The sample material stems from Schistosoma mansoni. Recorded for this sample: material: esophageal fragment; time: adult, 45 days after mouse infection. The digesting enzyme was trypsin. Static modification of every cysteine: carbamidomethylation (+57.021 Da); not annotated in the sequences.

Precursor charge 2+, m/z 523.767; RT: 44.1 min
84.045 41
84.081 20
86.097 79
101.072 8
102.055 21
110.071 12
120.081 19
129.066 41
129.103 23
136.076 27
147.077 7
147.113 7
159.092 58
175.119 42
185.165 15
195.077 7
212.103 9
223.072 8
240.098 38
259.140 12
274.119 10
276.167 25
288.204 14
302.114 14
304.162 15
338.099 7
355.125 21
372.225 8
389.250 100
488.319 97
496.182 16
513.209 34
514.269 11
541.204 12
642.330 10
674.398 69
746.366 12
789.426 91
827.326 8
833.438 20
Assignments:
175.119: y1+
276.167: y2+
389.250: y3+
488.319: y4+
674.398: y5+
789.426: y6+
259.140: y2-NH3+
372.225: y3-NH3+
240.098: b2-H2O+
355.125: b3-H2O+
541.204: b4-H2O+
102.055: a1+
274.119: internal DW-CO
302.114: internal DW
514.269: internal DWVL
84.045: imm(E-H2O)
86.097: imm(L/I)
101.072: imm(Q)
159.092: imm(W)
Peptide call: EQDWVLTR
Confidence: 99%
PTMs: none | Cleavages seen: 6 of 7